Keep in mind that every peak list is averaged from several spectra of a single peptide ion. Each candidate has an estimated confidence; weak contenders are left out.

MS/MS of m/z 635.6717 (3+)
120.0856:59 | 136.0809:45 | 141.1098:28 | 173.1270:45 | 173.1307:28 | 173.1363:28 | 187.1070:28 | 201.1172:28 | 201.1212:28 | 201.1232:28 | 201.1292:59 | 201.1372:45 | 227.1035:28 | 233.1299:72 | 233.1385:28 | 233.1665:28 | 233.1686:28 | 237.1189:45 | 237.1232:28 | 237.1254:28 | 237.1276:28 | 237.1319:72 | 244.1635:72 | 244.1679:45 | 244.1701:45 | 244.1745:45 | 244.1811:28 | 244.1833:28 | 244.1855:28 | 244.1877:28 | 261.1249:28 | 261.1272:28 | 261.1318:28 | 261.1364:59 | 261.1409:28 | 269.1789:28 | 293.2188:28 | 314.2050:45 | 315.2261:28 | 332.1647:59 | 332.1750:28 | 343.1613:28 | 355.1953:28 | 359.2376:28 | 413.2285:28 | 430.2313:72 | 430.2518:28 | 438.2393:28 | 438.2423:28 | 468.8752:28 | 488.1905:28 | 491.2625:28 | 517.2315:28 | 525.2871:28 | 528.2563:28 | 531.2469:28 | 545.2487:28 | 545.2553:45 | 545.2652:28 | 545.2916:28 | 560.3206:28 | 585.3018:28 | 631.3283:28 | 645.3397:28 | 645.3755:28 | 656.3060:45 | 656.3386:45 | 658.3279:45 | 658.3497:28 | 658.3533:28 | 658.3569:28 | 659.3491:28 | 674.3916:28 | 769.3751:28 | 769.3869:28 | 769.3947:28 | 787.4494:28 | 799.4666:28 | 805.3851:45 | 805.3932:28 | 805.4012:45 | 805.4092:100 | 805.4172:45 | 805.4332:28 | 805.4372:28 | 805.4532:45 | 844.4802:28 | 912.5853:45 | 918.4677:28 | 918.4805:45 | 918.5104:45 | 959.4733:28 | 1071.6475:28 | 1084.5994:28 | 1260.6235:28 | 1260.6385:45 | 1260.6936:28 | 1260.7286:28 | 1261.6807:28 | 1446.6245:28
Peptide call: SLLPYAPGSTIFLDGEPK
Probability correct: 99%
PTMs: none | Calculated mass: 1903.9931 Da | Intensity explained: 18%
Peak assignments:
244.1635 y2
187.1070 y3^2
430.2313 y4
545.2553 y5
658.3497 y6
805.4092 y7
918.4805 y8
1260.6385 y12
201.1232 b2
314.2050 b3
645.3755 b6
355.1953 y3-H2O
545.2652 y10-NH3^2
173.1270 a2

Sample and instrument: Species: Zea mays. Precursors were fragmented using CID.